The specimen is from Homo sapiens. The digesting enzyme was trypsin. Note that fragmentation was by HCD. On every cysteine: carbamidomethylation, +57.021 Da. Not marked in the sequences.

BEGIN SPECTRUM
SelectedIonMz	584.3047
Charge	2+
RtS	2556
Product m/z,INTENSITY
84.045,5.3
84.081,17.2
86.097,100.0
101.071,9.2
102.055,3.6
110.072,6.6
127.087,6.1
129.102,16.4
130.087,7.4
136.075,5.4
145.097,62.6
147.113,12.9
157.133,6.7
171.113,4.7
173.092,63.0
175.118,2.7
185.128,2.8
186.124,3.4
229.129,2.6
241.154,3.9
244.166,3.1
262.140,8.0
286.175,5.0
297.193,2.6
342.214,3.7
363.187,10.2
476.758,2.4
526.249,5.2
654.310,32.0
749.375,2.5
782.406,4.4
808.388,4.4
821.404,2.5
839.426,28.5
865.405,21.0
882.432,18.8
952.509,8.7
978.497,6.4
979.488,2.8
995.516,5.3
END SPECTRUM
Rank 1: [Carbamyl]-TAIGKAGYTDK - 98%
Modifications: carbamylation on the N-terminus | Formula: C50H82N14O18 | Calculated mass: 1166.5932 Da | Bond coverage: 8 of 10
Peak assignments:
| m/z | ion |
|---|---|
| 84.081 | immonium K-NH3 |
| 86.097 | immonium L/I |
| 129.102 | y(1)-H2O |
| 130.087 | y(1)-NH3 |
| 136.075 | immonium Y |
| 147.113 | y(1) |
| 157.133 | internal-AI-CO |
| 171.113 | internal-IG |
| 185.128 | internal-AI |
| 186.124 | internal-GK |
| 262.140 | y(2) |
| 363.187 | y(3) |
| 476.758 | y(9)^2+ |
| 526.249 | y(4) |
| 654.310 | y(6) |
| 782.406 | y(7) |
| 839.426 | y(8) |
| 952.509 | y(9) |